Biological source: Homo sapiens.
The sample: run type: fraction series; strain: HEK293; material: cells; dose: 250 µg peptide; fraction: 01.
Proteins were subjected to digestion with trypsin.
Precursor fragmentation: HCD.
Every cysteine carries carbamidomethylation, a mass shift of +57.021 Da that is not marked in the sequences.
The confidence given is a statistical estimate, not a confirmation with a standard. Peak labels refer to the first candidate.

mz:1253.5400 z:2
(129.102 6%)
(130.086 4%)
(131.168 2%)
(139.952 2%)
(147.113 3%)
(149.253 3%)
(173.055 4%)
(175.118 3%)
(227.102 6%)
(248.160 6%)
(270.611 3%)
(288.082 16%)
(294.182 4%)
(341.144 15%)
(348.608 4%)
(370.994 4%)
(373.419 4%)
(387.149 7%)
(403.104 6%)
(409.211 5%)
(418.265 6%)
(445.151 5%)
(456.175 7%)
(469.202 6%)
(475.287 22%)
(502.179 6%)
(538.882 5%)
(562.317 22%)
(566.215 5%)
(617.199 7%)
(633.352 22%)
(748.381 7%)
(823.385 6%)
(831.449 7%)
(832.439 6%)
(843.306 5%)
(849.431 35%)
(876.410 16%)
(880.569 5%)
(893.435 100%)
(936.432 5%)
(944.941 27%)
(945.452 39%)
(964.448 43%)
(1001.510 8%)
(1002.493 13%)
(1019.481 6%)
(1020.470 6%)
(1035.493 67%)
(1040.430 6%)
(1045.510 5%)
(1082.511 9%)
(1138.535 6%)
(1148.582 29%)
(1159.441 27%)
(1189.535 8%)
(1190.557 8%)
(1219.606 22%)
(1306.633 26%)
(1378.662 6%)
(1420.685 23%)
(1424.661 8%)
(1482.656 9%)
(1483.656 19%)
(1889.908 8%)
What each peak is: 147.113: y1, 248.160: y2, 418.265: y4, 475.287: y5, 562.317: y6, 633.352: y7, 748.381: y8, 849.431: y9, 964.448: y10, 1035.493: y11, 1148.582: y12, 1219.606: y13, 1306.633: y14, 1420.685: y15, 944.941: y19²⁺, 173.055: b2, 288.082: b3, 387.149: b4, 502.179: b5, 617.199: b6, 843.306: b8, 129.102: y1-H2O, 130.086: y1-NH3, 823.385: y17-NH3²⁺, 936.432: y19-NH3²⁺, 227.102: int. PE, 341.144: int. PEN, 456.175: int. DPEN, 469.202: int. PENQ
Possible sequences: {"GDDVDDPENQNSALADTDASGGLTK selected as M+1": "highly likely"}
Monoisotopic mass: 2504.0787 Da | Share of listed intensity explained: 55% | Bond coverage: 20 of 24 | Neutral mass: 2505.065 Da (M+1 peak)